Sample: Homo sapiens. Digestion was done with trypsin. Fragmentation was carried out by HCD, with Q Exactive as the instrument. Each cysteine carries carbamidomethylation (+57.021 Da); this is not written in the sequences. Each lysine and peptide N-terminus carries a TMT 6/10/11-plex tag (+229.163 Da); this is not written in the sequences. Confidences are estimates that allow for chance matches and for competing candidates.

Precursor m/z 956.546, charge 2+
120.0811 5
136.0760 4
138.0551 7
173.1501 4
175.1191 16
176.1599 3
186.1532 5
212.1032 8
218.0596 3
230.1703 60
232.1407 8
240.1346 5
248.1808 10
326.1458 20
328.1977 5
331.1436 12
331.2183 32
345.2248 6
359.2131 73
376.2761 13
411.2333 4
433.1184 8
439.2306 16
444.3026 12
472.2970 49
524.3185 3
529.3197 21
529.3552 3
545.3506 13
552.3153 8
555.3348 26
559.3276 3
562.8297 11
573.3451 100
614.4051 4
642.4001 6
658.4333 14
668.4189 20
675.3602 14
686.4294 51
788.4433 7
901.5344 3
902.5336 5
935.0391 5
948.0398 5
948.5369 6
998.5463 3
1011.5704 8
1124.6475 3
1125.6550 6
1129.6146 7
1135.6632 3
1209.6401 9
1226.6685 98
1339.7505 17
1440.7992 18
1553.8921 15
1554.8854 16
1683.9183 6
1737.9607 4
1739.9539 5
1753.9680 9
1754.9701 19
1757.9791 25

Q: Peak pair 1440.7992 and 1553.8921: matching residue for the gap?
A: Taking the difference yields 113.0929, in agreement with leucine or isoleucine (L/I), residue mass 113.0841.

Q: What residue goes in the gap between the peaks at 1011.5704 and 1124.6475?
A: Difference 113.0771, in line with leucine or isoleucine (L/I) (residue mass 113.0841).

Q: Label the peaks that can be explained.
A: 175.12 -> y1 +R; 232.14 -> y2 +G; 345.22 -> y3 +I; 675.36 -> y6 +GCI; 788.44 -> y7 +I; 901.53 -> y8 +L; 1129.61 -> y10 +NN; 1226.67 -> y11 +P; 1339.75 -> y12 +I; 1440.80 -> y13 +T; 1553.89 -> y14 +L; 359.21 -> b1 +E; 472.30 -> b2 +L; 573.35 -> b3 +T; 686.43 -> b4 +I; 1011.57 -> b7 +PNN; 1124.65 -> b8 +L; 328.20 -> y3-NH3; 998.55 -> y9-NH3; 1209.64 -> y11-NH3; 555.33 -> b3-H2O; 668.42 -> b4-H2O; 331.22 -> a1; 444.30 -> a2; 545.35 -> a3; 658.43 -> a4; 948.04 -> prec-NH3++; 212.10 -> int(PN); 218.06 -> int(GC); 326.15 -> int(PNN); 331.14 -> int(IGC); 439.23 -> int(IPNN); 552.32 -> int(PNNLI); 230.17 -> tag ion; 948.54 -> prec-NH3++ isotope; 1554.89 -> y14 isotope

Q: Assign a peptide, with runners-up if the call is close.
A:
* ELTIPNNLIGCIIGR 99%

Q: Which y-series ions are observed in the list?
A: y1, y2, y3, y6, y7, y8, y10, y11, y12, y13 and y14.

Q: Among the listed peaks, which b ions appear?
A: b1, b2, b3, b4, b7 and b8.